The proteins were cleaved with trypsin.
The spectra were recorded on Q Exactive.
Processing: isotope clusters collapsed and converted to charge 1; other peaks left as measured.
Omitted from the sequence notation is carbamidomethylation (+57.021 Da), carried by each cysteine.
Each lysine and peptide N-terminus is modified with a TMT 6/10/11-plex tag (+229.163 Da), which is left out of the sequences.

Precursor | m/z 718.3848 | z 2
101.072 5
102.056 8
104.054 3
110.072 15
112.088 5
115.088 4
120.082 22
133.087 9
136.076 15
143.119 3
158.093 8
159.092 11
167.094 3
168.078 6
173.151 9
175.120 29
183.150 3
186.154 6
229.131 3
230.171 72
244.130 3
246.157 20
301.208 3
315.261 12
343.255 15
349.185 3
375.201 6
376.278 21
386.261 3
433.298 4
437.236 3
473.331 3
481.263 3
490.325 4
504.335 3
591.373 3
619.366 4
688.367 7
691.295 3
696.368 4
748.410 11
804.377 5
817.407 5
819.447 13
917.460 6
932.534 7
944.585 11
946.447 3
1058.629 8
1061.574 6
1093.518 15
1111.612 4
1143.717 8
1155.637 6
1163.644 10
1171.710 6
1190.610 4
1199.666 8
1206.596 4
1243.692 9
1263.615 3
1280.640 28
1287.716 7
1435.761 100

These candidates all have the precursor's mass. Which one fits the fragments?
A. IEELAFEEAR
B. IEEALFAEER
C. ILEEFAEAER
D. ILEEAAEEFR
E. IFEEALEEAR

Option E: IFEEALEEAR.

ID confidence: 0.99
Peaks accounted for:
175.120 → y1
246.157 → y2
375.201 → y3
688.367 → y6
817.407 → y7
946.447 → y8
1093.518 → y9
343.255 → b1
490.325 → b2
619.366 → b3
748.410 → b4
819.447 → b5
932.534 → b6
1061.574 → b7
1190.610 → b8
158.093 → y1-NH3
229.131 → y2-NH3
315.261 → a1
591.373 → a3
1435.761 → p
102.056 → imm(E)
112.088 → imm(R-NH3)
120.082 → imm(F)
230.171 → intact tag